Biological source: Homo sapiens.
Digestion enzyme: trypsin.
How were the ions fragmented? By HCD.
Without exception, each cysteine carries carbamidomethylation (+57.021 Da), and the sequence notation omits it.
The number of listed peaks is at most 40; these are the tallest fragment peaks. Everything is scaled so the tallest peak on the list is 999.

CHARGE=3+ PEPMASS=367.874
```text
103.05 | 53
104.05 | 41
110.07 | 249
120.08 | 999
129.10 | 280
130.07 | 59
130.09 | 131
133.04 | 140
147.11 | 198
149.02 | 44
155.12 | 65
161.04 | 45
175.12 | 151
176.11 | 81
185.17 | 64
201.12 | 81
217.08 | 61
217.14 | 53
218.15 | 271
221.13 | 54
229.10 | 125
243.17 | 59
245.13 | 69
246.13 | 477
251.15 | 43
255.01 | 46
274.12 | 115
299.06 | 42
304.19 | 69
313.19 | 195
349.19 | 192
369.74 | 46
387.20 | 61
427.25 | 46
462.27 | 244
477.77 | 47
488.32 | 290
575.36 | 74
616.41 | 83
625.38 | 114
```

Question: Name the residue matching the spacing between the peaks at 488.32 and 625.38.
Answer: That is a gap of 137.06, so it matches histidine (H) (residue mass 137.06).

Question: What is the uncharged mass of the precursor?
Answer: 1100.600 Da [(m/z − 1.00728) × 3].

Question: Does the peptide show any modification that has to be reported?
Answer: No, none.

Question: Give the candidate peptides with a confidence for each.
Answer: FTDLHSIIR, probability 99%

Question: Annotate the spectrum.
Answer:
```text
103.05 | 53 [n/a]
104.05 | 41 [n/a]
110.07 | 249 [immonium H]
120.08 | 999 [immonium F]
129.10 | 280 [n/a]
130.07 | 59 [n/a]
130.09 | 131 [n/a]
133.04 | 140 [n/a]
147.11 | 198 [n/a]
149.02 | 44 [n/a]
155.12 | 65 [n/a]
161.04 | 45 [n/a]
175.12 | 151 [y1]
176.11 | 81 [n/a]
185.17 | 64 [n/a]
201.12 | 81 [int SI]
217.08 | 61 [int TD]
217.14 | 53 [n/a]
218.15 | 271 [n/a]
221.13 | 54 [a2]
229.10 | 125 [n/a]
243.17 | 59 [n/a]
245.13 | 69 [n/a]
246.13 | 477 [n/a]
251.15 | 43 [int LH]
255.01 | 46 [n/a]
274.12 | 115 [n/a]
299.06 | 42 [n/a]
304.19 | 69 [y5-H2O++]
313.19 | 195 [y5++]
349.19 | 192 [n/a]
369.74 | 46 [y6++]
387.20 | 61 [n/a]
427.25 | 46 [y7++]
462.27 | 244 [n/a]
477.77 | 47 [y8++]
488.32 | 290 [y4]
575.36 | 74 [n/a]
616.41 | 83 [n/a]
625.38 | 114 [y5]
```

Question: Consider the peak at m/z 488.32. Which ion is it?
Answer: That peak, m/z 488.32, is y4: the last 4 residues (SIIR), charge 1+.

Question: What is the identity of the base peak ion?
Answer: The identity of the m/z 120.08 peak is immonium F: the immonium ion of phenylalanine.